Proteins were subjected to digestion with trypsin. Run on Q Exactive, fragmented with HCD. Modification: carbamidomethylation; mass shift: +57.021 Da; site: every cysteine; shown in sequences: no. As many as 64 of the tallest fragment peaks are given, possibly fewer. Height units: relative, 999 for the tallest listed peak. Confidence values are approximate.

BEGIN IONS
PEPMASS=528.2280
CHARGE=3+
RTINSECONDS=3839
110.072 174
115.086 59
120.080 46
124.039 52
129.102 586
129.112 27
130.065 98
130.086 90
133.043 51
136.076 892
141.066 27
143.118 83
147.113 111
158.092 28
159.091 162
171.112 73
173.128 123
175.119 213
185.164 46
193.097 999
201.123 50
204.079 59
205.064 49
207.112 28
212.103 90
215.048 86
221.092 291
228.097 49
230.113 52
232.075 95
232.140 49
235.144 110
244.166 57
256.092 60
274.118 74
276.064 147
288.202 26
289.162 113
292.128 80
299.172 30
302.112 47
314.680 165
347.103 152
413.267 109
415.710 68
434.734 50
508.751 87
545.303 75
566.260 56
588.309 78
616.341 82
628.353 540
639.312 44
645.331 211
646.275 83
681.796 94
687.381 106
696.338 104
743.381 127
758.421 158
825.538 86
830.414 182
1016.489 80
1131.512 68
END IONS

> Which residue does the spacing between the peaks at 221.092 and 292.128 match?
Difference 71.036, in line with alanine (A) (residue mass 71.037).

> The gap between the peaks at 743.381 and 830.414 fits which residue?
The gap comes to 87.033. The residue that fits is serine (S), residue mass 87.032.

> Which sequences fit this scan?
GYACDWSDPNKGGR
ID confidence: very strong, 99%

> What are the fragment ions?
129.112  immonium R
133.043  immonium C(cam)
136.076  immonium Y
158.092  y1-NH3
159.091  immonium W
175.119  y1
193.097  a2
204.079  internal AC-CO
212.103  internal PN
221.092  b2
232.075  internal AC
232.140  y2
274.118  b3-H2O
276.064  internal CD
289.162  y3
292.128  b3
302.112  internal DW
314.680  y6²⁺
347.103  internal ACD
415.710  y8²⁺
508.751  y9²⁺
566.260  y10²⁺
628.353  y6
646.275  y11²⁺
681.796  y12²⁺
743.381  y7
830.414  y8
1016.489  y9
1131.512  y10

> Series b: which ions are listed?
b2 and b3.